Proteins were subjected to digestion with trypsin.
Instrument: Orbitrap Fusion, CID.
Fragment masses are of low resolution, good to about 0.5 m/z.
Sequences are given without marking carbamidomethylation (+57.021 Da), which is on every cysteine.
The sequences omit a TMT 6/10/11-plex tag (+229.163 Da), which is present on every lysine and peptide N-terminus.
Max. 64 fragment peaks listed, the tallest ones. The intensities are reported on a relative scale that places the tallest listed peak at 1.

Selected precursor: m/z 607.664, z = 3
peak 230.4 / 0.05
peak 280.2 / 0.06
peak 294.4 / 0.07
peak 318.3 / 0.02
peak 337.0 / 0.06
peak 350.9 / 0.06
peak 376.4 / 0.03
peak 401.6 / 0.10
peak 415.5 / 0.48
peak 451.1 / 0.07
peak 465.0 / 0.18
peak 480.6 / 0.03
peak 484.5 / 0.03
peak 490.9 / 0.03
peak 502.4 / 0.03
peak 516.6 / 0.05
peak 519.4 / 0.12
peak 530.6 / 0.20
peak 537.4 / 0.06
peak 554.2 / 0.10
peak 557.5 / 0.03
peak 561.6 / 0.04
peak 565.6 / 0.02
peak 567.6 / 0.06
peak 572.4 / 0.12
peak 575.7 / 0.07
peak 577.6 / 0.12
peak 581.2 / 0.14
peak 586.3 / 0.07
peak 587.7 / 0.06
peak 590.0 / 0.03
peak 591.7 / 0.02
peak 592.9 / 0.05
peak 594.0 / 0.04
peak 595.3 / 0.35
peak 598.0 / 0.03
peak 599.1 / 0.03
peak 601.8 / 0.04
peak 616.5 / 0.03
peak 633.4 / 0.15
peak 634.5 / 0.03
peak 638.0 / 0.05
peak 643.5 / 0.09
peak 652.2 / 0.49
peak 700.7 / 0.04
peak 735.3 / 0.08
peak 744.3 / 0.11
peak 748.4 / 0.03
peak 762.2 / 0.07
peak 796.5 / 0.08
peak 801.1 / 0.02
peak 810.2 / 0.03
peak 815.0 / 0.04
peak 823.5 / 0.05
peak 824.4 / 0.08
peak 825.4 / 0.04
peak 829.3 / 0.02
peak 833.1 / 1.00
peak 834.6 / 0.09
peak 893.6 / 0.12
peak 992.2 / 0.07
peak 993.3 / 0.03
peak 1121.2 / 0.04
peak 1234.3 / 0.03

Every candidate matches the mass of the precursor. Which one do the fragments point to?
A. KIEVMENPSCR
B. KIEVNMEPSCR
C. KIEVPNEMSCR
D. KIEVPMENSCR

Answer: A

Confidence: confident, 99%
Assignments: b_3(2+) at 415.5, b_4(2+) at 465.0, y_4 at 519.4, b_5(2+) at 530.6, y_9(2+) at 561.6, b_6(2+) at 595.3, y_5 at 633.4, y_5 M+1 at 634.5, b_7(2+) at 652.2, b_9(2+) at 744.3, b_10(2+) at 824.4, y_7 at 893.6